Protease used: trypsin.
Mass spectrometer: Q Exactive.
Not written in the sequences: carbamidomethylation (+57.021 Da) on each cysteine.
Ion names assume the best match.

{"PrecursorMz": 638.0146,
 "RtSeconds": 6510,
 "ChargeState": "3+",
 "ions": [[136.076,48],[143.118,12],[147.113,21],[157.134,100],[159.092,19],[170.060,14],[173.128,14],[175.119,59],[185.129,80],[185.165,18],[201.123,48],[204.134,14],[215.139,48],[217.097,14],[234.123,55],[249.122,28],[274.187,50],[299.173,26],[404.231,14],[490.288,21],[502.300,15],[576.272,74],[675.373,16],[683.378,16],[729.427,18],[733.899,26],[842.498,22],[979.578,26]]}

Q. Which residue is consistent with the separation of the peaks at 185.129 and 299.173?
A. Peak-to-peak difference 114.044; matches asparagine (N), residue mass 114.043.

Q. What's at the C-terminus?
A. That is arginine (R).

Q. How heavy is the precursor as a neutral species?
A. With 1.00728 as the proton mass, (m/z − 1.00728) × 3 = 1911.022 Da.

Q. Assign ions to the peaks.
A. 175.119: y1, 274.187: y2, 502.300: y4, 729.427: y6, 842.498: y7, 979.578: y8, 490.288: y8^2+, 683.378: y12^2+, 733.899: y13^2+, 185.129: b2, 299.173: b3, 157.134: a2, 249.122: int. FT

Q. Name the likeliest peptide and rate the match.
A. LANFTGSELHLNIVEVR
Assignment confidence: 99%